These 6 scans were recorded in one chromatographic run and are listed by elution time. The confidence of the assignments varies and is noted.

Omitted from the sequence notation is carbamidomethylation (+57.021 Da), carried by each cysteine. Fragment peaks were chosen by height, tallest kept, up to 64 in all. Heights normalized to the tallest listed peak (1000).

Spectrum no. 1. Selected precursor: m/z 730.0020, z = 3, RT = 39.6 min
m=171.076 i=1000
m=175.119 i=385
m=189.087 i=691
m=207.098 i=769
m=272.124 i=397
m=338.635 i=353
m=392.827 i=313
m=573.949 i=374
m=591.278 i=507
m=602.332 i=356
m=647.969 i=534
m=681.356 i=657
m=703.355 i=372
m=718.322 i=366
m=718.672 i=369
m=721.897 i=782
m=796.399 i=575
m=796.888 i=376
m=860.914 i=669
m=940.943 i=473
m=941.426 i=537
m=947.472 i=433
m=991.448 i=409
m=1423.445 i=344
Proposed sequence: SRKMVTEDQSKATEECTST 90%
Precursor mass error: +2.7 ppm
Intensity explained: 42%
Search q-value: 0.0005
Taxon: Homo sapiens
Peak identities:
m=171.076 i=1000 n/a
m=175.119 i=385 n/a
m=189.087 i=691 y2-H2O
m=207.098 i=769 y2
m=272.124 i=397 n/a
m=338.635 i=353 n/a
m=392.827 i=313 n/a
m=573.949 i=374 n/a
m=591.278 i=507 n/a
m=602.332 i=356 b5
m=647.969 i=534 n/a
m=681.356 i=657 b12(2+)
m=703.355 i=372 n/a
m=718.322 i=366 n/a
m=718.672 i=369 n/a
m=721.897 i=782 n/a
m=796.399 i=575 b14(2+)
m=796.888 i=376 n/a
m=860.914 i=669 b15(2+)
m=940.943 i=473 b16(2+)
m=941.426 i=537 n/a
m=947.472 i=433 b8
m=991.448 i=409 b17(2+)
m=1423.445 i=344 n/a

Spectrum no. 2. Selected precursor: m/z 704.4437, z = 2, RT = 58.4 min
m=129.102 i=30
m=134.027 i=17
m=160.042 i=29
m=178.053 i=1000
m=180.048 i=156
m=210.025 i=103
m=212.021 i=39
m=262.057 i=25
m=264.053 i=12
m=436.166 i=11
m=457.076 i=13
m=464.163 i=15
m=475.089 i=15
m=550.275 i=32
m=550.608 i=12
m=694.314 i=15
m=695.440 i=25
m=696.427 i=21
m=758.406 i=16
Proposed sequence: ELTLLGKPKRPR 60%; alternatively something else 40%
Peak identities:
m=129.102 i=30 n/a
m=134.027 i=17 n/a
m=160.042 i=29 n/a
m=178.053 i=1000 n/a
m=180.048 i=156 n/a
m=210.025 i=103 n/a
m=212.021 i=39 n/a
m=262.057 i=25 n/a
m=264.053 i=12 n/a
m=436.166 i=11 n/a
m=457.076 i=13 n/a
m=464.163 i=15 n/a
m=475.089 i=15 n/a
m=550.275 i=32 n/a
m=550.608 i=12 n/a
m=694.314 i=15 n/a
m=695.440 i=25 precursor-H2O(2+)
m=696.427 i=21 n/a
m=758.406 i=16 n/a

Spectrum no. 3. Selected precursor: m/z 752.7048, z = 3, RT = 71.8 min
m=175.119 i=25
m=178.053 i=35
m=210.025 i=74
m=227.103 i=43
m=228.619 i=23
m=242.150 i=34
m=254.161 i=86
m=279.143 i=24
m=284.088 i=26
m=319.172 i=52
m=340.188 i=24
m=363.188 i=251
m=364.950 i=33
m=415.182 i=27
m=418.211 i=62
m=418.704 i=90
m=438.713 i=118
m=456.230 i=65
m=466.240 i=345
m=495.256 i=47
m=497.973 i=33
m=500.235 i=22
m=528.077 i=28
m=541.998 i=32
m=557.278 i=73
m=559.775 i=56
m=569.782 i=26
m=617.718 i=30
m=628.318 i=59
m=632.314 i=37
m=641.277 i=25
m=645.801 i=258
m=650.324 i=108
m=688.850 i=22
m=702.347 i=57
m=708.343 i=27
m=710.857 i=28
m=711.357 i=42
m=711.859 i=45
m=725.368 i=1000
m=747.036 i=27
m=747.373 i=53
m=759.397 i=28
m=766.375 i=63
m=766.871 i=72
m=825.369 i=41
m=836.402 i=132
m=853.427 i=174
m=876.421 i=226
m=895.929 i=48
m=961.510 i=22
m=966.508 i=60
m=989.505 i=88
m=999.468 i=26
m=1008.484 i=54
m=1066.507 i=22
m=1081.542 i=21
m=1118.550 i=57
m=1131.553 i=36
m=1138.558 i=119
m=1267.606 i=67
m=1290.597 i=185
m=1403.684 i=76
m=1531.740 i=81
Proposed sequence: PRPDPSPEIEGDLQPATHGSR 90%
Precursor mass error: -0.2 ppm
Intensity explained: 87%
Peak identities:
m=175.119 i=25 y1
m=178.053 i=35 n/a
m=210.025 i=74 n/a
m=227.103 i=43 PE internal
m=228.619 i=23 y4(2+)
m=242.150 i=34 LQ internal
m=254.161 i=86 b2
m=279.143 i=24 y5(2+)
m=284.088 i=26 n/a
m=319.172 i=52 y3
m=340.188 i=24 PEI internal
m=363.188 i=251 y7(2+)
m=364.950 i=33 n/a
m=415.182 i=27 IEGD internal
m=418.211 i=62 y8-H2O(2+)
m=418.704 i=90 y8-NH3(2+)
m=438.713 i=118 b8(2+)
m=456.230 i=65 y4
m=466.240 i=345 b4
m=495.256 i=47 b9(2+)
m=497.973 i=33 n/a
m=500.235 i=22 n/a
m=528.077 i=28 n/a
m=541.998 i=32 n/a
m=557.278 i=73 y5
m=559.775 i=56 b10(2+)
m=569.782 i=26 y11(2+)
m=617.718 i=30 n/a
m=628.318 i=59 y6
m=632.314 i=37 b6-H2O
m=641.277 i=25 PEIEGD internal
m=645.801 i=258 b12(2+)
m=650.324 i=108 b6
m=688.850 i=22 n/a
m=702.347 i=57 b13(2+)
m=708.343 i=27 y7-NH3
m=710.857 i=28 n/a
m=711.357 i=42 n/a
m=711.859 i=45 n/a
m=725.368 i=1000 y7
m=747.036 i=27 n/a
m=747.373 i=53 b7
m=759.397 i=28 n/a
m=766.375 i=63 b14(2+)
m=766.871 i=72 b14(2+)+i
m=825.369 i=41 n/a
m=836.402 i=132 y8-NH3
m=853.427 i=174 y8
m=876.421 i=226 b8
m=895.929 i=48 y17(2+)
m=961.510 i=22 a9
m=966.508 i=60 y9
m=989.505 i=88 b9
m=999.468 i=26 n/a
m=1008.484 i=54 n/a
m=1066.507 i=22 n/a
m=1081.542 i=21 y10
m=1118.550 i=57 b10
m=1131.553 i=36 n/a
m=1138.558 i=119 y11
m=1267.606 i=67 y12
m=1290.597 i=185 b12
m=1403.684 i=76 b13
m=1531.740 i=81 b14

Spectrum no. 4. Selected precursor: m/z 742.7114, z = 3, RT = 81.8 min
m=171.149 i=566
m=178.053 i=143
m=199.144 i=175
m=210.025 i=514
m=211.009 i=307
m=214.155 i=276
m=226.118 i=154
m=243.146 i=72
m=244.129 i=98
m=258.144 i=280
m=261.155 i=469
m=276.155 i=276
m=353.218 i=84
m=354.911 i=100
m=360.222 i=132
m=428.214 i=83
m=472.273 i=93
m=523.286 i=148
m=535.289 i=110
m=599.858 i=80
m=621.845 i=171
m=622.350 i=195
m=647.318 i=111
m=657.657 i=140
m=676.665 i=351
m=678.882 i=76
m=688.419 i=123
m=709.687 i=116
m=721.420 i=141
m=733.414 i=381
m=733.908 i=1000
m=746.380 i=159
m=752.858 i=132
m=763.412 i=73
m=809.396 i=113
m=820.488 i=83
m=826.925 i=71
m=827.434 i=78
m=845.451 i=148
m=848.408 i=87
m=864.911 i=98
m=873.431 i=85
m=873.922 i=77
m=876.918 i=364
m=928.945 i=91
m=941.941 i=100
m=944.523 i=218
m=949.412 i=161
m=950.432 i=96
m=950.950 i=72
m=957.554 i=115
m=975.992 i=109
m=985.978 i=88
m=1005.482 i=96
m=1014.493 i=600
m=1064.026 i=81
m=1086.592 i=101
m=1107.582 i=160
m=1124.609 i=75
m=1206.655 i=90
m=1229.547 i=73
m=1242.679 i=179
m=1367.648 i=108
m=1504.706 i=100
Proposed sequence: VVGPQQLHSETNERLFDEK 99%
Precursor mass error: +2.1 ppm
Intensity explained: 33%
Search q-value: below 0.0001
Taxon: Homo sapiens
Peak identities:
m=171.149 i=566 a2
m=178.053 i=143 n/a
m=199.144 i=175 b2
m=210.025 i=514 n/a
m=211.009 i=307 n/a
m=214.155 i=276 n/a
m=226.118 i=154 n/a
m=243.146 i=72 n/a
m=244.129 i=98 n/a
m=258.144 i=280 y2-H2O
m=261.155 i=469 n/a
m=276.155 i=276 y2
m=353.218 i=84 b4
m=354.911 i=100 n/a
m=360.222 i=132 n/a
m=428.214 i=83 n/a
m=472.273 i=93 n/a
m=523.286 i=148 n/a
m=535.289 i=110 n/a
m=599.858 i=80 n/a
m=621.845 i=171 n/a
m=622.350 i=195 n/a
m=647.318 i=111 n/a
m=657.657 i=140 y16(3+)
m=676.665 i=351 y17(3+)
m=678.882 i=76 n/a
m=688.419 i=123 n/a
m=709.687 i=116 y18(3+)
m=721.420 i=141 n/a
m=733.414 i=381 n/a
m=733.908 i=1000 n/a
m=746.380 i=159 n/a
m=752.858 i=132 y12(2+)
m=763.412 i=73 n/a
m=809.396 i=113 y13(2+)
m=820.488 i=83 n/a
m=826.925 i=71 n/a
m=827.434 i=78 n/a
m=845.451 i=148 n/a
m=848.408 i=87 n/a
m=864.911 i=98 y14-NH3(2+)
m=873.431 i=85 y14(2+)
m=873.922 i=77 n/a
m=876.918 i=364 n/a
m=928.945 i=91 y15-NH3(2+)
m=941.941 i=100 n/a
m=944.523 i=218 n/a
m=949.412 i=161 n/a
m=950.432 i=96 n/a
m=950.950 i=72 n/a
m=957.554 i=115 n/a
m=975.992 i=109 b17(2+)
m=985.978 i=88 y16(2+)
m=1005.482 i=96 y17-H2O(2+)
m=1014.493 i=600 y17(2+)
m=1064.026 i=81 y18(2+)
m=1086.592 i=101 n/a
m=1107.582 i=160 n/a
m=1124.609 i=75 n/a
m=1206.655 i=90 n/a
m=1229.547 i=73 n/a
m=1242.679 i=179 n/a
m=1367.648 i=108 y11
m=1504.706 i=100 y12
Probable co-eluting peptide: QIGVEHVVVYVNK (2+), giving y2 261.155, y3 360.222, y4 523.286, y6 721.420, b7 763.412, y7 820.488, y8 957.554, y9 1086.592, b10 1124.609, y11 1242.679

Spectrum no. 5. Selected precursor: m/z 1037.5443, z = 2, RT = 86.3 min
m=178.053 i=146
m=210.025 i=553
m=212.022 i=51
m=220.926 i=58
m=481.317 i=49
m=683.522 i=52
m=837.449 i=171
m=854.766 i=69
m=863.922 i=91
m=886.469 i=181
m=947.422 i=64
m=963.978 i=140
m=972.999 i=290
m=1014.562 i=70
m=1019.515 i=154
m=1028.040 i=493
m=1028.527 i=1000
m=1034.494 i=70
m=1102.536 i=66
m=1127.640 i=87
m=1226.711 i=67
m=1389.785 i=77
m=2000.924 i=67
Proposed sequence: MYFDKYVLKPATEGKQR 90%
Precursor mass error: +1.1 ppm
Intensity explained: 38%
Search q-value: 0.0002
Peak identities:
m=178.053 i=146 n/a
m=210.025 i=553 n/a
m=212.022 i=51 n/a
m=220.926 i=58 n/a
m=481.317 i=49 n/a
m=683.522 i=52 n/a
m=837.449 i=171 n/a
m=854.766 i=69 n/a
m=863.922 i=91 n/a
m=886.469 i=181 y8
m=947.422 i=64 b7
m=963.978 i=140 n/a
m=972.999 i=290 n/a
m=1014.562 i=70 y9
m=1019.515 i=154 n/a
m=1028.040 i=493 n/a
m=1028.527 i=1000 precursor-H2O(2+)
m=1034.494 i=70 n/a
m=1102.536 i=66 n/a
m=1127.640 i=87 y10
m=1226.711 i=67 y11
m=1389.785 i=77 y12
m=2000.924 i=67 n/a

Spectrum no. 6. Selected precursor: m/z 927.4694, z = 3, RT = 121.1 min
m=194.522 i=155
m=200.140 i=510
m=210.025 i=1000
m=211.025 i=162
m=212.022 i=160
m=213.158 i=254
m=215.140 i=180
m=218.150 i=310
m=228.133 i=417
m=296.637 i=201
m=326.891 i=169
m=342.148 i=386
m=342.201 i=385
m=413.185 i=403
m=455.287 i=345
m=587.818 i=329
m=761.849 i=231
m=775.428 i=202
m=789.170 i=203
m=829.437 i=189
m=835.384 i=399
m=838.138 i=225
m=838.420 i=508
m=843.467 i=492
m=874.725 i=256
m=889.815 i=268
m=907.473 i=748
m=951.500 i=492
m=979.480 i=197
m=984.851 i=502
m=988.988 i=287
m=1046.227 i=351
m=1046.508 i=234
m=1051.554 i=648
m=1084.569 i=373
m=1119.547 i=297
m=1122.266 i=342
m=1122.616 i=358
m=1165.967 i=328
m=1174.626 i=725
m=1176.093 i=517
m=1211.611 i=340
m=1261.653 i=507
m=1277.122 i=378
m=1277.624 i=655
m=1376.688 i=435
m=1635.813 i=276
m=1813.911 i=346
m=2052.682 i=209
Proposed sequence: QVMALCTYPNLLDSPSFPEDAKKR 90%
Precursor mass error: +6.8 ppm
Intensity explained: 46%
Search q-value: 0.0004
Taxon: Homo sapiens
Peak identities:
m=194.522 i=155 n/a
m=200.140 i=510 a2
m=210.025 i=1000 n/a
m=211.025 i=162 n/a
m=212.022 i=160 n/a
m=213.158 i=254 n/a
m=215.140 i=180 n/a
m=218.150 i=310 n/a
m=228.133 i=417 b2
m=296.637 i=201 n/a
m=326.891 i=169 n/a
m=342.148 i=386 b3-NH3
m=342.201 i=385 LLD internal
m=413.185 i=403 b4-NH3
m=455.287 i=345 n/a
m=587.818 i=329 y10(2+)
m=761.849 i=231 n/a
m=775.428 i=202 n/a
m=789.170 i=203 n/a
m=829.437 i=189 n/a
m=835.384 i=399 n/a
m=838.138 i=225 n/a
m=838.420 i=508 n/a
m=843.467 i=492 y7
m=874.725 i=256 n/a
m=889.815 i=268 n/a
m=907.473 i=748 y16(2+)
m=951.500 i=492 n/a
m=979.480 i=197 n/a
m=984.851 i=502 n/a
m=988.988 i=287 y17(2+)
m=1046.227 i=351 n/a
m=1046.508 i=234 n/a
m=1051.554 i=648 n/a
m=1084.569 i=373 n/a
m=1119.547 i=297 y19(2+)
m=1122.266 i=342 n/a
m=1122.616 i=358 n/a
m=1165.967 i=328 n/a
m=1174.626 i=725 y10
m=1176.093 i=517 y20(2+)
m=1211.611 i=340 y21(2+)
m=1261.653 i=507 y11
m=1277.122 i=378 y22(2+)
m=1277.624 i=655 y22(2+)+i
m=1376.688 i=435 y12
m=1635.813 i=276 n/a
m=1813.911 i=346 y16
m=2052.682 i=209 n/a

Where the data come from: The study covers Homo sapiens and Mus musculus. Protease for the digest: trypsin. The spectra were recorded on Q Exactive.